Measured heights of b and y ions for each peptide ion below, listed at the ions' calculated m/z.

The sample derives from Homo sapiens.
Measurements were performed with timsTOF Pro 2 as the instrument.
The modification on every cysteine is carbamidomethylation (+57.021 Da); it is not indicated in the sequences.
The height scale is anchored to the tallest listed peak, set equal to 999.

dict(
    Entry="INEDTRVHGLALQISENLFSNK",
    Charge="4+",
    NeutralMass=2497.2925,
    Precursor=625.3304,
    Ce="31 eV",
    data=[(261.1557,407,"y2"),(348.1877,410,"y3"),(357.1768,219,"b3"),(469.7325,367,"y8(2+)"),(472.2038,347,"b4"),(495.2562,746,"y4"),(511.7543,213,"b9(2+)"),(526.2745,230,"y9(2+)"),(568.2964,384,"b10(2+)"),(590.3038,381,"y10(2+)"),(603.8149,839,"b11(2+)"),(608.3402,288,"y5"),(646.8459,401,"y11(2+)"),(660.3569,507,"b12(2+)"),(682.3644,228,"y12(2+)"),(722.3832,467,"y6"),(724.3862,999,"b13(2+)"),(738.9065,194,"y13(2+)"),(780.9283,715,"b14(2+)"),(824.4443,290,"b15(2+)"),(828.4210,65,"b7"),(851.4258,478,"y7"),(885.4809,202,"y16(2+)"),(888.9656,222,"b16(2+)"),(938.4578,749,"y8"),(945.9871,276,"b17(2+)"),(965.4799,339,"b8"),(1051.5419,233,"y9"),(1119.5793,228,"b20(2+)"),(1135.5854,316,"b10"),(1179.6005,199,"y10"),(1206.6226,196,"b11"),(1319.7067,97,"b12"),(1447.7653,154,"b13")]
)

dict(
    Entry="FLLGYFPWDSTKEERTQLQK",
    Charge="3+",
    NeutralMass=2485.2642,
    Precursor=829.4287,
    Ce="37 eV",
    data=[(261.1598,636,"b2"),(374.2438,502,"b3"),(431.2653,308,"b4"),(594.3286,795,"b5"),(674.3650,740,"y11(2+)"),(741.3970,577,"b6"),(773.4628,234,"y6"),(873.4445,879,"y14(2+)"),(902.5054,373,"y7"),(946.9787,726,"y15(2+)"),(1028.5104,502,"y16(2+)"),(1057.0211,795,"y17(2+)"),(1113.5631,999,"y18(2+)"),(1170.1051,229,"y19(2+)"),(1170.5865,462,"b19(2+)")]
)

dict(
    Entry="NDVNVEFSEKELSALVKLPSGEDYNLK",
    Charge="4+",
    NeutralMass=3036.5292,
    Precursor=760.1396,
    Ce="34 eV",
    data=[(230.0771,607,"b2"),(329.1456,467,"b3"),(443.1885,580,"b4"),(463.2167,398,"y8(2+)"),(511.7431,999,"y9(2+)"),(537.3031,387,"y4"),(542.2569,398,"b5"),(568.2852,521,"y10(2+)"),(632.3326,365,"y11(2+)"),(681.8668,462,"y12(2+)"),(738.4089,623,"y13(2+)"),(773.9274,473,"y14(2+)"),(781.3727,344,"y6"),(817.4434,542,"y15(2+)"),(838.4123,370,"b15(2+)"),(873.9855,440,"y16(2+)"),(925.4261,204,"y8"),(938.5068,446,"y17(2+)"),(951.9940,763,"b17(2+)"),(1022.4789,768,"y9"),(1067.0756,752,"y19(2+)"),(1129.0891,306,"b21(2+)"),(1135.5630,328,"y10"),(1184.1257,612,"y21(2+)"),(1251.1239,258,"b23(2+)"),(1263.6580,376,"y11"),(1291.5801,295,"b11"),(1355.2028,446,"y24(2+)"),(1362.7263,398,"y12"),(1562.7333,279,"b14")]
)